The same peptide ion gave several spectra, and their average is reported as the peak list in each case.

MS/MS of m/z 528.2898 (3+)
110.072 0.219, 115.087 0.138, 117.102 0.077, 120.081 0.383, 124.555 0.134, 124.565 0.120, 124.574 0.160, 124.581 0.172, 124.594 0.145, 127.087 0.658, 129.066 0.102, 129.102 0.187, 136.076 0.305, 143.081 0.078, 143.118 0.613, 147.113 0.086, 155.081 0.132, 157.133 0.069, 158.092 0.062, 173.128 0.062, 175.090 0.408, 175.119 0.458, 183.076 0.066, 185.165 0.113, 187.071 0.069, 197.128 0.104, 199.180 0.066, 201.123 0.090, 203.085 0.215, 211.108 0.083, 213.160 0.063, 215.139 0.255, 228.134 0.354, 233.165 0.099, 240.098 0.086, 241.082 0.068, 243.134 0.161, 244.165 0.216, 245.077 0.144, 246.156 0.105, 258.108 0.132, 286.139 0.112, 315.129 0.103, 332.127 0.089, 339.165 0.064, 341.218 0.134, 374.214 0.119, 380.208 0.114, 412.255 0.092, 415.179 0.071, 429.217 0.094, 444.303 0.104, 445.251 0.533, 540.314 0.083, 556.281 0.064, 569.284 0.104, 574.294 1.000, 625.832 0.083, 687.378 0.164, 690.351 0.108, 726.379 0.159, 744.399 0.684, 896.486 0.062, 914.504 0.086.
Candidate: VQLAQEGLGIEAQAR
Match probability: 99%
Lower-ranked matches: n/a
Calculated monoisotopic mass: 1581.8475 Da; Share of listed intensity explained: 38%; Bond coverage: 13 of 14; Taxon: Escherichia coli; Stretches of unproven order: V1-Q2
Identified fragments: 574.294 (y(5)), 744.399 (y(7)), 445.251 (y(4)), 175.119 (y(1)), 228.134 (b(2)), 687.378 (y(6)), 726.379 (b(7)), 341.218 (b(3)), 374.214 (y(3)), 246.156 (y(2)), 315.129 (QEG internal), 412.255 (b(4)), 914.504 (y(9)), 540.314 (b(5)), 211.108 (b(2)-NH3), 556.281 (y(5)-H2O), 896.486 (b(9)), 158.092 (y(1)-NH3)

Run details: The sample was prepared from Escherichia coli. Tandem mass spectra were obtained by HCD.